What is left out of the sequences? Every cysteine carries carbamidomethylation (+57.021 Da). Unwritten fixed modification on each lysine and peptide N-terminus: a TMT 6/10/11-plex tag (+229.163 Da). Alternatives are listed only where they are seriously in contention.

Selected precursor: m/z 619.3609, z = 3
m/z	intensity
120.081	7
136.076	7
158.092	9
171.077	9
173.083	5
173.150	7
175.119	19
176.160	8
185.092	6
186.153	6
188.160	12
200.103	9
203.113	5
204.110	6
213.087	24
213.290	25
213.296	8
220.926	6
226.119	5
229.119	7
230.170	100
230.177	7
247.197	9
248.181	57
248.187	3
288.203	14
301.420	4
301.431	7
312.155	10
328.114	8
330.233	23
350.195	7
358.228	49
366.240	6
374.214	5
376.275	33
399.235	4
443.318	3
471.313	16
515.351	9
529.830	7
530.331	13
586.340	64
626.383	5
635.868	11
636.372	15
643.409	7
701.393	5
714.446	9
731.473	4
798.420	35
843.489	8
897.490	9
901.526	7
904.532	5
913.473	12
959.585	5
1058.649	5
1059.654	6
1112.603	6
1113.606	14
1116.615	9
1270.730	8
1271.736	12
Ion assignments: 376.28 is y1 +K; 731.47 is y4 +AQR; 366.24 is y4++; 959.59 is y6 +VE; 1058.65 is y7 +V; 529.83 is y7++; 1270.73 is y9 +PD; 635.87 is y9++; 358.23 is b1 +Q; 471.31 is b2 +I; 586.34 is b3 +D; 798.42 is b5 +PD; 897.49 is b6 +V; 515.35 is y2-NH3; 643.41 is y3-NH3; 714.45 is y4-NH3; 843.49 is y5-NH3; 330.23 is a1; 443.32 is a2; 312.16 is int PDV; 328.11 is int DPD; 230.17 is whole tag; 636.37 is y9++ isotope; 1271.74 is y9 isotope
Peptide candidates:
#1 QIDPDVVEAQRK: very strong, 99%
Elemental formula: C75[13C]8H140N20[15N]2O25; Error: +2.1 ppm; Backbone bonds with an ion: 7 of 11; Order taken from the database: P4-D5, V7-E8, A9-R11

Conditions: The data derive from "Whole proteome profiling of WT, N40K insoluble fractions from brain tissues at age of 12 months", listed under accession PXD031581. The sample comes from Mus musculus. Recorded for this sample: run type: fraction series; material: hippocampus; time: 12 months of age; extract: RIPA-insoluble fraction (8 M urea, 2% SDS); tmt mix: wild type and N40K transgenic; fraction: 35. The digest was prepared with trypsin. The spectra come from Q Exactive HF, and fragmentation was by HCD.